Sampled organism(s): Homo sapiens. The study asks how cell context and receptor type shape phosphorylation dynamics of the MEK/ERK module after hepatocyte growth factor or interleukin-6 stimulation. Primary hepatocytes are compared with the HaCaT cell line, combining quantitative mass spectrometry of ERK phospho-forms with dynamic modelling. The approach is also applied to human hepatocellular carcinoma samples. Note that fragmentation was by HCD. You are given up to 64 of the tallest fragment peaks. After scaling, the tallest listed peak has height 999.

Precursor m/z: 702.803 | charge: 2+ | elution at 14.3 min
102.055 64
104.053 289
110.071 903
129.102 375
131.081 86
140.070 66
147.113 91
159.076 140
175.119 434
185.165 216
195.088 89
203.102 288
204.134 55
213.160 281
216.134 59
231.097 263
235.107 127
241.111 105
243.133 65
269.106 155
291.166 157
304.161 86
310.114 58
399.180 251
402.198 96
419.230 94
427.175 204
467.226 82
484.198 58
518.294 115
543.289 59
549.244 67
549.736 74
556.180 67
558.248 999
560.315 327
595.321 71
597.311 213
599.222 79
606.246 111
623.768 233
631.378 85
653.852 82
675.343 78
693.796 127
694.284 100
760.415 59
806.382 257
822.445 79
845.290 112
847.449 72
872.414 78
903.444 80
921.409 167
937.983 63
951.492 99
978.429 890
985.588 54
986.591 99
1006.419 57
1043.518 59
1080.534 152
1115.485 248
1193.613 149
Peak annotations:
175.119  y1
304.161  y2
560.315  y4
675.343  y5
806.382  y6
921.409  y7
978.429  y8
1115.485  y9
558.248  y9(2+)
623.768  y10(2+)
159.076  b2
427.175  b4
484.198  b5
599.222  b6
845.290  b8
543.289  y4-NH3
549.244  y9-H2O(2+)
549.736  y9-NH3(2+)
131.081  a2
399.180  a4
693.796  p-H2O(2+)
694.284  p-NH3(2+)
195.088  int(HG)
241.111  int(MH-CO)
269.106  int(MH)
310.114  int(HGD)
102.055  imm. E
104.053  imm. M
110.071  imm. H
Ranking:
  SAMHGDMDQKER: 0.99
Monoisotopic mass: 1403.5922 Da
Matched intensity: 62%
Taxon: Homo sapiens
Measured neutral mass: 1403.591 Da
Order not fixed by the main ion series: S1-A2, Q9-K10